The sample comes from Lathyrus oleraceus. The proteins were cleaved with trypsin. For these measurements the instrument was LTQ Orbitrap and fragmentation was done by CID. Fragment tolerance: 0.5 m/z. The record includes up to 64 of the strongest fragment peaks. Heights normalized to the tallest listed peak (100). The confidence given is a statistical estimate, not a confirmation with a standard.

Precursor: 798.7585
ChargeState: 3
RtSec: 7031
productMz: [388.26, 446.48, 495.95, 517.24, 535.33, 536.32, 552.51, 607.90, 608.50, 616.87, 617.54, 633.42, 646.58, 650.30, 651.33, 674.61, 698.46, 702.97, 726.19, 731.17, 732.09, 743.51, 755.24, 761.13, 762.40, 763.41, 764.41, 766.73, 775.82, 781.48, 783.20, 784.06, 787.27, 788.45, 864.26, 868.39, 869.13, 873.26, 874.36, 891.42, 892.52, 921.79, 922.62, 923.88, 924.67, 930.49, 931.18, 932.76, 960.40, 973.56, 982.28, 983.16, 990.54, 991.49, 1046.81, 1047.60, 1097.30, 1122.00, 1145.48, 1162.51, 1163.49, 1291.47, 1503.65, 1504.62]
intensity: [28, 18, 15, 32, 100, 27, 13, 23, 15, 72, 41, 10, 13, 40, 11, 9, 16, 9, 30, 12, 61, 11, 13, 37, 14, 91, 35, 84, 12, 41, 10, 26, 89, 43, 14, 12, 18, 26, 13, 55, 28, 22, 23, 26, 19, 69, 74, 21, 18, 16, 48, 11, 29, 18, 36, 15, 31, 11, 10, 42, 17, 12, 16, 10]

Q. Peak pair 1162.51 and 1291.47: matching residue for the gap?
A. Observed 128.96, residue mass 129.04, matched to glutamate (E).

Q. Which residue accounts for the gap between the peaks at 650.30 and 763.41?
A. Gap: 113.11 | Match: leucine or isoleucine (L/I) | Residue mass: 113.08

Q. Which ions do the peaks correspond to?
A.
388.26: y4
446.48: y8 2+
495.95: y9 2+
535.33: y5
536.32: y5 M+1
552.51: y10 2+
616.87: y11 2+
646.58: b11 2+
650.30: y6
651.33: y6 M+1
674.61: y12 2+
702.97: b12 2+
731.17: y13 2+
732.09: y19 3+
743.51: b13-H2O 2+
761.13: y20 3+
763.41: y7
764.41: y7 M+1
787.27: b7
788.45: b7 M+1
868.39: y15 2+
873.26: b15 2+
891.42: y8
892.52: y8 M+1
930.49: b16 2+
932.76: y16 2+
982.28: y17 2+
990.54: y9
991.49: y9 M+1
1046.81: y18 2+
1097.30: y19 2+
1162.51: b10
1163.49: b10 M+1
1291.47: b11
1503.65: b13
1504.62: b13 M+1

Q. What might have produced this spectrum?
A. NSTEVQKFIDELVKIDFPGSK
Match confidence: 99%
Other possibilities: none

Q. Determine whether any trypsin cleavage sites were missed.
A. Uncut after K7 and K14; total 2.

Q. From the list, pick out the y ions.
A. y4, y5, y6, y7, y8, y9, y10, y11, y12, y13, y15, y16, y17, y18, y19 and y20.

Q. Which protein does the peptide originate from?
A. Plasma membrane-associated cation-binding protein 1 (KIW84_014233, A0A9D5BM68, Pisum sativum), residues 81 to 101.